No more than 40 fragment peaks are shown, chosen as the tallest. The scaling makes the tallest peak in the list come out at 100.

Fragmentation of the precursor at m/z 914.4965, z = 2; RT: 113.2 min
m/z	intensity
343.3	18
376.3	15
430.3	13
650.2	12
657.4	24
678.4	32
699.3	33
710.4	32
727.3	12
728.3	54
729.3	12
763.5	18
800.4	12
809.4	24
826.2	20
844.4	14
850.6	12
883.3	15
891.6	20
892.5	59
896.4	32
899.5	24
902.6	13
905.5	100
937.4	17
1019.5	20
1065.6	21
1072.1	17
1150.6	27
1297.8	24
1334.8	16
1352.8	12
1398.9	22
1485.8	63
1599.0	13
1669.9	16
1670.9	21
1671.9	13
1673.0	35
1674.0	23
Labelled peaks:
763.5 y7
891.6 y8 +Q
1019.5 y9 +Q
1150.6 y10 +M
1297.8 y11 +F
1398.9 y12 +T
1485.8 y13 +S
343.3 b1 +[TMT6plex]-L
430.3 b2 +S
678.4 b4 +TF
809.4 b5 +M
937.4 b6 +Q
1065.6 b7 +Q
1352.8 b10 +TSV
1334.8 b10-H2O
905.5 precursor-H2O²⁺
Possible peptides:
1. [TMT6plex]-LSTFMQQTSVSTLR	99%
Modified residues: a TMT 6/10/11-plex tag on the N-terminus
Calculated monoisotopic mass: 1826.9763 Da
Precursor mass error: +1.2 ppm
Bond coverage: 8 of 13
Source protein: Vacuolar protein sorting-associated protein vps13 (PAPYR_9287, A0ABQ8UCD0)
Neutral mass: 1826.978 Da

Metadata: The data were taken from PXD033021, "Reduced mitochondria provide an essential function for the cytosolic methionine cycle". Organism(s): Paratrimastix pyriformis. Sample details: material: cells; tmt channels: differential centrifugation subcellular fractions (LOPIT). The digesting enzyme was trypsin. Spectra were recorded on Orbitrap Fusion using CID fragmentation. Fragment m/z values are accurate only to about 0.5.